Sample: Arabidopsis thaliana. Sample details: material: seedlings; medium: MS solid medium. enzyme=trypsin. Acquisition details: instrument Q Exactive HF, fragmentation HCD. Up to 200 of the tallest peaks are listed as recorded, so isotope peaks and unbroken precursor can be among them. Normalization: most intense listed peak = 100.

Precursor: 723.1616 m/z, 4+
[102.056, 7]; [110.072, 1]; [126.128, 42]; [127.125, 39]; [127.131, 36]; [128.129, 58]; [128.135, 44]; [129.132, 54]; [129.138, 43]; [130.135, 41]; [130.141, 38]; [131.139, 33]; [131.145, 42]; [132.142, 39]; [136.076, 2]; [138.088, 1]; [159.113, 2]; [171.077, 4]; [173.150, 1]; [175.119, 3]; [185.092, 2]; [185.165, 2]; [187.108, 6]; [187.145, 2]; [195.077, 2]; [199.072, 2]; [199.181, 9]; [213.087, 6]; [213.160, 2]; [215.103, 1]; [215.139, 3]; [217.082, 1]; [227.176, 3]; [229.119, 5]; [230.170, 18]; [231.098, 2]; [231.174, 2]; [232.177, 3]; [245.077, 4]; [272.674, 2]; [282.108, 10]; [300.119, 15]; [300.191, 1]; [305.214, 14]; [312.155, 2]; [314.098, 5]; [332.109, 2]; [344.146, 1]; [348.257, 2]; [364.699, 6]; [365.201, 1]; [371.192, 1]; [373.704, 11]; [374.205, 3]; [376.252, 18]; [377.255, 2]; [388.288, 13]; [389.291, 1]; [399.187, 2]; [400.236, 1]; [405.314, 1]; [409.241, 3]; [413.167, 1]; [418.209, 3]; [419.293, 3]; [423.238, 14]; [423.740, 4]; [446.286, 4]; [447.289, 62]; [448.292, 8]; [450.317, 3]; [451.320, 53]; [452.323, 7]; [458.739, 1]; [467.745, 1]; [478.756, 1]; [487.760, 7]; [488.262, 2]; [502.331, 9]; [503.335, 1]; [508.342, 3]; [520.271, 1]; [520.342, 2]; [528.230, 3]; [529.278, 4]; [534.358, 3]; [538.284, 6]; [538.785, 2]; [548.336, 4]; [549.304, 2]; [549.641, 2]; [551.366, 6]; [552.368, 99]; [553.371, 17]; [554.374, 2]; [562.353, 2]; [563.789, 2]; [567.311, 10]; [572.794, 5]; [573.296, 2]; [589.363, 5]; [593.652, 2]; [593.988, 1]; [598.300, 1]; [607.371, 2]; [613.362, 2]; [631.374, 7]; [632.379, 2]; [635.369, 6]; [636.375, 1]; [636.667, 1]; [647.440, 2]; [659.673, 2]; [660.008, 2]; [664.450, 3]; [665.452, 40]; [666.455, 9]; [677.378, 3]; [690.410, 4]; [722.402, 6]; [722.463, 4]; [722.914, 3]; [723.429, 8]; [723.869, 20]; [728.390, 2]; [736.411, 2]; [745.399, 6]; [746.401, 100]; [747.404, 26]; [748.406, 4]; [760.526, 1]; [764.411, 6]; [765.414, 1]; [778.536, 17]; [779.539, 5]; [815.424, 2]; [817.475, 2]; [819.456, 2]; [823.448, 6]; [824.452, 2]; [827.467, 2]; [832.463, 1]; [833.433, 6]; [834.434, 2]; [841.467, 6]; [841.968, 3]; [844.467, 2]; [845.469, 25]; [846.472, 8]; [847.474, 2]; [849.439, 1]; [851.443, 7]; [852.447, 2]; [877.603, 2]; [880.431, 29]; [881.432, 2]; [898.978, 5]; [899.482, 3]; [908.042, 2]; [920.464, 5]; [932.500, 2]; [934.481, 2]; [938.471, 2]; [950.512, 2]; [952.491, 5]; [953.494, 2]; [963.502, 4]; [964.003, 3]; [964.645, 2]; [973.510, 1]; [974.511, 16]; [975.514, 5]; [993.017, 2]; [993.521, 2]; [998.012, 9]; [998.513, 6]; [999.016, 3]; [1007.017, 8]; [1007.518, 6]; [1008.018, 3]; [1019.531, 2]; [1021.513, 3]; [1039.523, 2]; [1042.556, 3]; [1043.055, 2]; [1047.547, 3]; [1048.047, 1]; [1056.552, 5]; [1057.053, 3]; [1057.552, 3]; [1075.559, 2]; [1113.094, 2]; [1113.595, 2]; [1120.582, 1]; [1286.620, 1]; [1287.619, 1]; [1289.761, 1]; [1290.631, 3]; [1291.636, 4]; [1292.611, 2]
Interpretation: [TMTpro]-AAPSDVETSSK[TMTpro]DESVLITK[TMTpro]
ID confidence: 99%
Formula: C107[13C]21H216N24[15N]6O43 | Theoretical neutral mass: 2888.6164 Da | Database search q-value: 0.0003 | Residues whose order the peaks leave open: P3-S4, S9-K11
Fragment matches:
ion	m/z
b5	746.401
y2	552.368
b2	447.289
reporter	128.129
reporter	129.132
y1	451.320
reporter	128.135
reporter	129.138
reporter	126.128
reporter	131.145
reporter	130.135
y3	665.452
reporter	127.125
reporter	132.142
reporter	130.141
reporter	127.131
reporter	131.139
b5 isotope	747.404
b6	845.469
b1	376.252
y2 isotope	553.371
y4	778.536
b7	974.511
PSD internal	300.119
intact tag	305.214
PSD-H2O internal	282.108
y3 isotope	666.455
LI-CO internal	199.181
b14-H2O 2+	998.012
SK[TMTpro]-H2O internal	502.331
b2 isotope	448.292
b14 2+	1007.017
b6 isotope	846.472
b4	631.374
immonium E	102.056
y1 isotope	452.323
SK[TMTpro]D internal	635.369
SK[TMTpro]DE internal	764.411
SSK[TMTpro]D internal	722.402
b14-H2O 2+ isotope	998.513
b11 2+	841.467
b14 2+ isotope	1007.518
ET-H2O internal	213.087
SV internal	187.108
y4 isotope	779.539
b7 isotope	975.514
b12 2+	898.978
SSK[TMTpro]-H2O internal	589.363
DES-H2O internal	314.098
b15 2+	1056.552
VE internal	229.119
b5 2nd isotope	748.406
b13 2+	963.502
K[TMTpro]D internal	548.336
DE internal	245.077
b15 2+ isotope	1057.053
IT internal	215.139
K[TMTpro]DE internal	677.378
PSDVE internal	528.230
b11 2+ isotope	841.968
b12 2+ isotope	899.482
b14-H2O 2+ 2nd isotope	999.016
b15 2+ 2nd isotope	1057.552
b13 2+ isotope	964.003
b15-H2O 2+	1047.547
LI internal	227.176
a2	419.293
y2-H2O	534.358
b14 2+ 2nd isotope	1008.018
b8	1075.559
SK[TMTpro] internal	520.342
b5-H2O	728.390
SV-CO internal	159.113
y2 2nd isotope	554.374
IT-CO internal	187.145
b16 2+	1113.094
PS internal	185.092
y6	964.645
b1 isotope	377.255
y5	877.603
DES internal	332.109
VL-CO internal	185.165
a1	348.257
ET internal	231.098
b4 isotope	632.379
PSDV internal	399.187
VL internal	213.160
a6	817.475
b4-H2O	613.362
b6 2nd isotope	847.474
y3-H2O	647.440
ES-H2O internal	199.072
b16 2+ isotope	1113.595
y11 2+	908.042
SSK[TMTpro] internal	607.371
SVL internal	300.191
ES internal	217.082
DV internal	215.103
SK[TMTpro]-H2O internal isotope	503.335
DVE internal	344.146
b15-H2O 2+ isotope	1048.047
SK[TMTpro]D internal isotope	636.375
SK[TMTpro]DE internal isotope	765.414
b11-H2O 2+	832.463
y4-H2O	760.526